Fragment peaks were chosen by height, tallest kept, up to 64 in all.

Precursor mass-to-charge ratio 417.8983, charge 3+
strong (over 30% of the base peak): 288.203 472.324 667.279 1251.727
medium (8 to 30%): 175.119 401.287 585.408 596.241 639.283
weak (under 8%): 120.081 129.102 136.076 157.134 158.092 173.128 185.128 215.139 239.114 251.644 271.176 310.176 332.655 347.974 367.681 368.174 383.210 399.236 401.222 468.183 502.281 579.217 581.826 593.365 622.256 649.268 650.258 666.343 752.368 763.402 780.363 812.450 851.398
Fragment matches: 157.134 internal AL-CO, 158.092 y1-NH3, 175.119 y1, 185.128 internal AL, 239.114 internal TH, 271.176 y2-NH3, 288.203 y2, 401.287 y3, 468.183 internal THND, 472.324 y4, 579.217 b6-NH3, 585.408 y5, 596.241 b6, 639.283 a7, 649.268 b7-H2O, 650.258 b7-NH3, 667.279 b7, 752.368 a8, 780.363 b8, 851.398 b9
Peptide: GATHNDALAILR - 0.99
Formula: C53H90N18O17
Monoisotopic mass: 1250.6731 Da
Mass error: -0.1 ppm
Matched intensity: 62%
Cleavages seen: 6 of 11
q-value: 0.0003
Species: Mus musculus
Precursor neutral mass: 1250.673 Da
Order not fixed by the main ion series: G1-D6

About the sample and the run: The sample material stems from Mus musculus. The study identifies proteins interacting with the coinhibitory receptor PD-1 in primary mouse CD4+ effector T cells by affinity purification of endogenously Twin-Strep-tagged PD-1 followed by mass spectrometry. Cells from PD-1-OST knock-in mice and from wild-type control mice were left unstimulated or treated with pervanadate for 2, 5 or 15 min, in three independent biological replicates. Conditions of this sample: material: CD4+ effector T cells; extract: Strep-Tactin affinity purification of PD-1 complexes. Proteins were subjected to digestion with trypsin. Note that the instrument was Orbitrap Fusion Lumos. These are deconvoluted peaks, so an ion of higher charge, the precursor included, can appear at its 1+ m/z.